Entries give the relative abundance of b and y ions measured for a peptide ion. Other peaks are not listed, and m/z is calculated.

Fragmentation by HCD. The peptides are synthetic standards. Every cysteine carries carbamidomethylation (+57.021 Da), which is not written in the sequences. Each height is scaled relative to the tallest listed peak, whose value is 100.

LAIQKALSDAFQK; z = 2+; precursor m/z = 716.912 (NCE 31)
147.113 27 y1
185.128 58 b2
275.171 26 y2
298.213 30 b3
422.240 19 y3
426.271 23 b4
470.777 3 b9 2+
493.277 45 y4
504.280 14 y9 2+
506.295 4 b10 2+
554.366 13 b5
568.309 22 y10 2+
579.830 2 b11 2+
608.304 12 y5
624.851 51 y11 2+
643.859 2 b12 2+
660.370 31 y12 2+
695.336 43 y6
738.487 15 b7
808.420 42 y7
825.519 4 b8
879.457 100 y8
940.546 11 b9
1007.552 66 y9
1011.583 13 b10
1135.611 25 y10
1158.652 9 b11
1248.695 8 y11
1286.710 5 b12
1319.732 1 y12

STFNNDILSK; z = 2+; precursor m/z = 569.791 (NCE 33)
147.113 50 y1
189.087 53 b2
234.145 66 y2
347.229 57 y3
460.313 27 y4
475.751 8 y8 2+
575.340 20 y5
689.383 48 y6
803.426 100 y7
950.494 80 y8

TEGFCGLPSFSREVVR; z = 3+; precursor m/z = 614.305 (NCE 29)
175.119 4 y1
231.098 25 b2
288.119 12 b3
435.187 2 b4
538.796 28 y9 2+
595.338 4 y10 2+
623.849 40 y11 2+
703.864 56 y12 2+
777.398 14 y13 2+
805.909 100 y14 2+
870.430 5 y15 2+

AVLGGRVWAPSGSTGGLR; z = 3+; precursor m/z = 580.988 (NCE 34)
171.113 21 b2
175.119 5 y1
284.197 1 b3
402.246 5 y4
416.220 16 y9 2+
503.294 5 y5
504.293 1 b10 2+
554.341 2 b6
590.326 4 y6
647.347 15 y7
653.409 2 b7
700.873 5 y14 2+
729.384 52 y15 2+
734.379 24 y8
785.926 100 y16 2+
831.432 26 y9
835.460 1 y17 2+
839.489 5 b8
902.469 5 y10
910.526 14 b9
1088.548 3 y11
1187.617 2 y12

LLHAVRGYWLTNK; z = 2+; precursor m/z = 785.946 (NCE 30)
147.113 33 y1
227.175 10 b2
261.156 52 y2
362.203 70 y3
364.234 38 b3
435.271 16 b4
475.287 16 y4
548.806 25 b9 2+
605.348 30 b10 2+
655.872 33 b11 2+
661.367 10 y5
672.862 100 y11 2+
712.893 10 b12 2+
729.404 35 y12 2+
910.526 25 b8
1096.605 53 b9
1136.621 16 y9
1207.658 27 y10
1209.689 68 b10
1310.737 44 b11
1344.717 15 y11

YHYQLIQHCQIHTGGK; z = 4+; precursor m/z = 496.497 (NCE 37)
147.113 14 y1
204.134 16 y2
261.156 24 y3
296.629 3 b4 2+
301.130 100 b2
362.203 42 y4
450.721 3 y8 2+
464.193 28 b3
499.262 28 y5
519.251 24 y9 2+
542.272 18 b8 2+
592.251 27 b4
612.346 13 y6
622.287 4 b9 2+
639.822 8 y11 2+
696.364 4 y12 2+
705.336 20 b5
740.405 5 y7
900.436 19 y8
1037.495 8 y9

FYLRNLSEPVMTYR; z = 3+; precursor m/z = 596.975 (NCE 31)
175.119 10 y1
311.139 10 b2
338.182 3 y2
383.699 60 y6 2+
404.229 2 b6 2+
439.230 20 y3
447.745 2 b7 2+
560.793 4 b9 2+
570.270 80 y4
669.339 31 y5
683.351 8 y11 2+
694.367 7 b5
739.893 30 y12 2+
766.392 100 y6
807.451 13 b6
821.424 12 y13 2+
894.483 22 b7
895.434 15 y7
982.466 6 y8
1023.526 67 b8

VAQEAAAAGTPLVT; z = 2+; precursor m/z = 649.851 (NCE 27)
120.066 21 y1
171.113 14 b2
219.134 59 y2
299.171 24 b3
332.218 2 y3
428.214 17 b4
429.271 100 y4
499.251 29 b5
530.318 10 y5
570.288 36 b6
587.340 6 y6
641.325 54 b7
658.377 19 y7
712.362 49 b8
729.414 12 y8
769.384 22 b9
800.451 3 y9
870.432 72 b10
967.484 4 b11
1080.568 33 b12
1179.637 2 b13